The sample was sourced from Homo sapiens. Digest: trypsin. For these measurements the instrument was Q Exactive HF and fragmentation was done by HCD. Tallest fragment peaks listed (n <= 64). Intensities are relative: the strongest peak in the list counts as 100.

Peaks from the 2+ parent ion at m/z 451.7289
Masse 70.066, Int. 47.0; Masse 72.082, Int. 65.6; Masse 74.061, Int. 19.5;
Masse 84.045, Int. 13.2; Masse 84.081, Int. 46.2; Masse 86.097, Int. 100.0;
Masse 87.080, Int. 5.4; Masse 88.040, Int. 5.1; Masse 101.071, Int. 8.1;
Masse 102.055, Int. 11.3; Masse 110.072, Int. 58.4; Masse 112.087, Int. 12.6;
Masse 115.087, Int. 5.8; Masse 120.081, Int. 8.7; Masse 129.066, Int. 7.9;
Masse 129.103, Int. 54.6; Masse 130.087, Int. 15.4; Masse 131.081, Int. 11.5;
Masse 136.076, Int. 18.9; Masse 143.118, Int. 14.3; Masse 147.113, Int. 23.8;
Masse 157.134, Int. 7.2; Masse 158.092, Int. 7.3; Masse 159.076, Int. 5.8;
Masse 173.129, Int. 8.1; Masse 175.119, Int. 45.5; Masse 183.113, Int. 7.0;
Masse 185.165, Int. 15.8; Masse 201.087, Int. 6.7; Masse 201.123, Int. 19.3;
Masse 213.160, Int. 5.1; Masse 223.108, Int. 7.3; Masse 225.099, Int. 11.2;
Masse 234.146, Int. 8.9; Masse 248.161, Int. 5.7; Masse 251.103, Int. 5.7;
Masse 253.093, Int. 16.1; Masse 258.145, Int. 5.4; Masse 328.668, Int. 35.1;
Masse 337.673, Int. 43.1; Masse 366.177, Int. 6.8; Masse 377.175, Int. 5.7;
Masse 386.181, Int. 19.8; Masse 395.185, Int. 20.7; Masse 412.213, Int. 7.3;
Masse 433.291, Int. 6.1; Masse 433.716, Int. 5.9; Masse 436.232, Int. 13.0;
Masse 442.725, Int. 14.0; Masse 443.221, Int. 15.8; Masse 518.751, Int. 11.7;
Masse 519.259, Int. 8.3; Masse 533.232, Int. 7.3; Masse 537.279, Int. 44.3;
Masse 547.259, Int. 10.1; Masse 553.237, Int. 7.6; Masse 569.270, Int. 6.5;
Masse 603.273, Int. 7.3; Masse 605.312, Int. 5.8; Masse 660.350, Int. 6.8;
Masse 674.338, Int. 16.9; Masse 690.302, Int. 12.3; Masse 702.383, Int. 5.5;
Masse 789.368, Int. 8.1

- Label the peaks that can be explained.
  m/z 74.061: imm T
m/z 86.097: imm L/I
m/z 88.040: imm D
m/z 110.072: imm H
m/z 112.087: imm R-NH3
m/z 120.081: imm F
m/z 158.092: y1-NH3
m/z 175.119: y1
m/z 201.123: a2
m/z 225.099: int. DH-CO
m/z 253.093: int. DH
m/z 328.668: y5-H2O^2+
m/z 337.673: y5^2+
m/z 366.177: b3
m/z 386.181: y6-H2O^2+
m/z 395.185: y6^2+
m/z 436.232: y3
m/z 442.725: precursor-H2O^2+
m/z 443.221: precursor-NH3^2+
m/z 537.279: y4
m/z 674.338: y5
m/z 789.368: y6

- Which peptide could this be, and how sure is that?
  LDHTNFR (99%)

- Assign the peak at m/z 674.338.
  At m/z 674.338 the ion is y5, which denotes the last 5 residues (HTNFR), charge 1+.

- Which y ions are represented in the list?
  y1, y3, y4, y5 and y6.

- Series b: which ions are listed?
  b3.

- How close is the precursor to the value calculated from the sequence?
  The theoretical value, m/z 451.7276, yields a relative error of +2.9 ppm.